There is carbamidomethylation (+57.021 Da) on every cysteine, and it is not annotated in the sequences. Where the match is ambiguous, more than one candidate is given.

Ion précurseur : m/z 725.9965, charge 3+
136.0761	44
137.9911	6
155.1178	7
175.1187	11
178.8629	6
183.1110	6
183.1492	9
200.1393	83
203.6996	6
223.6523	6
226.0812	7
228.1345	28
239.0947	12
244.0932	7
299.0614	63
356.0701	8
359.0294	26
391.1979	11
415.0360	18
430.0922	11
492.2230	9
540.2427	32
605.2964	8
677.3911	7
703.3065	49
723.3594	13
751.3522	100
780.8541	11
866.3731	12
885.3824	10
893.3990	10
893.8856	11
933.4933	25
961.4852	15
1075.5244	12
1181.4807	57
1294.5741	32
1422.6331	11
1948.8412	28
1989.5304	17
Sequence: NLYPEHQISNNYYSYDR [99%]
PTMs: none
Elemental formula: C97H134N26O32
Precursor mass error: +0.9 ppm
Intensity explained: 50%
Cleavages seen: 9 of 16
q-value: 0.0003
Protein: Neuroblastoma-amplified sequence-like isoform X1 (LOC113496663, A0A7E5VUD7)
Protein's organism: Trichoplusia ni
Precursor neutral mass: 2174.968 Da
Order not fixed by the main ion series: N1-L2, P4-H6, S9-N11, S14-D16
Annotated peaks:
136.0761	44 [Imm-Y]
137.9911	6 [unknown]
155.1178	7 [unknown]
175.1187	11 [y1]
178.8629	6 [unknown]
183.1110	6 [unknown]
183.1492	9 [unknown]
200.1393	83 [a2]
203.6996	6 [unknown]
223.6523	6 [unknown]
226.0812	7 [unknown]
228.1345	28 [b2]
239.0947	12 [unknown]
244.0932	7 [unknown]
299.0614	63 [unknown]
356.0701	8 [unknown]
359.0294	26 [unknown]
391.1979	11 [b3]
415.0360	18 [unknown]
430.0922	11 [unknown]
492.2230	9 [internal-PEHQ]
540.2427	32 [y4]
605.2964	8 [unknown]
677.3911	7 [unknown]
703.3065	49 [y5]
723.3594	13 [unknown]
751.3522	100 [unknown]
780.8541	11 [unknown]
866.3731	12 [y6]
885.3824	10 [unknown]
893.3990	10 [y14^2+]
893.8856	11 [unknown]
933.4933	25 [unknown]
961.4852	15 [unknown]
1075.5244	12 [unknown]
1181.4807	57 [y9]
1294.5741	32 [y10]
1422.6331	11 [y11]
1948.8412	28 [y15]
1989.5304	17 [unknown]

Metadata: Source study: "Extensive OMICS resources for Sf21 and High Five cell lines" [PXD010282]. Species in the dataset: Spodoptera frugiperda and Trichoplusia ni. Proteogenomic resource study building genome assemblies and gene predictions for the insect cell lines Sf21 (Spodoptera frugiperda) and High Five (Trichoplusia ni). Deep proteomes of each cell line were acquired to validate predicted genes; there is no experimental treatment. The sample: strain: High Five; material: cells; extract: tryptic peptides, high pH reversed-phase prefractionated; method: MaxQuant Andromeda peak list, HCD FTMS. Cleavage enzyme: trypsin. Processing: isotope clusters collapsed and converted to charge 1; other peaks left as measured.